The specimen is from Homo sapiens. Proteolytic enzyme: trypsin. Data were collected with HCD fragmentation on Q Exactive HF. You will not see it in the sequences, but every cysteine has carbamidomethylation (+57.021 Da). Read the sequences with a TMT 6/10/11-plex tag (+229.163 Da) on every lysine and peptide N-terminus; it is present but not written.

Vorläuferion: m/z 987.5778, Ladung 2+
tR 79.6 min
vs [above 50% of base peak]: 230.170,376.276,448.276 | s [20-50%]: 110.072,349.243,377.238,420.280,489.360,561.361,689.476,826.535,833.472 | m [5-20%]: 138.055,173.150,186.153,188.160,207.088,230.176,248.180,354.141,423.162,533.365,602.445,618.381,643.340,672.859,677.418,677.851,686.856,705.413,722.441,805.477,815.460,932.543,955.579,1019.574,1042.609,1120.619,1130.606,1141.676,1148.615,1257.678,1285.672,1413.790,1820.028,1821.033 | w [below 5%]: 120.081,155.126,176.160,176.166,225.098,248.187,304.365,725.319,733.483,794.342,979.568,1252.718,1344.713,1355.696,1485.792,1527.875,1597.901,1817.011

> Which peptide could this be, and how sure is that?
FAIGSQVSEHSIIK, probability 0.99

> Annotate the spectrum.
110.07,imm(H)
120.08,imm(F)
207.09,HS-H2O internal
225.10,HS internal
230.17,whole tag
349.24,a1
354.14,SEH internal
376.28,y1
377.24,b1
420.28,a2
448.28,b2
489.36,y2
533.37,a3
561.36,b3
602.45,y3
618.38,b4
643.34,b10^2
677.42,a5
677.85,b11-H2O^2
686.86,b11^2
689.48,y4
705.41,b5
805.48,a6
815.46,b6-H2O
826.54,y5
833.47,b6
932.54,b7
955.58,y6
1019.57,b8
1042.61,y7
1120.62,a9
1130.61,b9-H2O
1141.68,y8
1148.62,b9
1252.72,y9-NH3
1257.68,a10
1285.67,b10
1413.79,y11
1485.79,b12
1597.90,y13

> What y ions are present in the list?
y1, y2, y3, y4, y5, y6, y7, y8, y11 and y13.